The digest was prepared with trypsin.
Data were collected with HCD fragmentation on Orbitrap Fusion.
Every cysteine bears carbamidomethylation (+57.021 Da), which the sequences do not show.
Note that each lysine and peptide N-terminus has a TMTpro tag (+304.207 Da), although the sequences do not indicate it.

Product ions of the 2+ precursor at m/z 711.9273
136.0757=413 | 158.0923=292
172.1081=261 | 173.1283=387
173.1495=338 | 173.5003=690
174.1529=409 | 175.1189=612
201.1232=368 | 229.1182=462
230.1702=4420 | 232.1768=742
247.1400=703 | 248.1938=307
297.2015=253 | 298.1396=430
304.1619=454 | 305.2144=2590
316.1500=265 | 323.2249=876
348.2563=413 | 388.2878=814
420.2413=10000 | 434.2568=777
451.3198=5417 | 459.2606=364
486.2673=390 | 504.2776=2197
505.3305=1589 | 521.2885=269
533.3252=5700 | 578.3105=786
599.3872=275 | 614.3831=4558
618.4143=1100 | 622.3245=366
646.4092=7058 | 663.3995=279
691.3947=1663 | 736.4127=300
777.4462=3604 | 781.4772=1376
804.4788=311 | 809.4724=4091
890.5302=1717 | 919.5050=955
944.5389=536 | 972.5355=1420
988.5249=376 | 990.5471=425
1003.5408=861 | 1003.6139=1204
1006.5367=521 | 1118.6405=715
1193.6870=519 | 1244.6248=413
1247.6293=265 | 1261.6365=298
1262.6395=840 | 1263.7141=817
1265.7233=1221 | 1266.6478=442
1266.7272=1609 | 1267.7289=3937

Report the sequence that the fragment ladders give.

Neutral mass 1421.840 Da (precursor m/z 711.9273, 2+).

y series | from C-terminus | start H2O + H+ (19.018):
y1 451.3198: +432.3020 = K(+304.21)
y3 663.3995: +212.0797 = a gap, perhaps D + P
y4 777.4462: +114.0467 = N
y5 890.5302: +113.0840 = L/I
y6 1003.6139: +113.0837 = L/I
Remainder from the last y ion to MH+: 419.23 = D with the terminal +304.21

Start at 1.007 (a proton) and follow the b series from the N-terminus:
b1 420.2413: +419.2340 = D with the terminal +304.21
b2 533.3252: +113.0839 = L/I
b3 646.4092: +113.0840 = L/I
b? 972.5355: +326.1263 = a mass that would fit Y + Y
Remaining mass between the last b ion and MH+ - H2O: 432.30 = K(+304.21)

The steps fix DLLN[gap 212.0797]K, where a mass stands for residues that they leave open. L stands for leucine or isoleucine, which have the same mass.

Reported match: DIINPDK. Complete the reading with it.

PD weighs 212.080, for the gap of 212.0797.
Its calculated mass is 1421.838 Da, and the precursor gives 1421.840.

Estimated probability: 0.90
Assigned peaks:
y1: 451.32
y3: 663.40
y4: 777.45
y5: 890.53
y6: 1003.61
b1: 420.24
b2: 533.33
b3: 646.41
b6: 972.54
a2: 505.33
a3: 618.41
a6: 944.54
cleaved tag: 305.21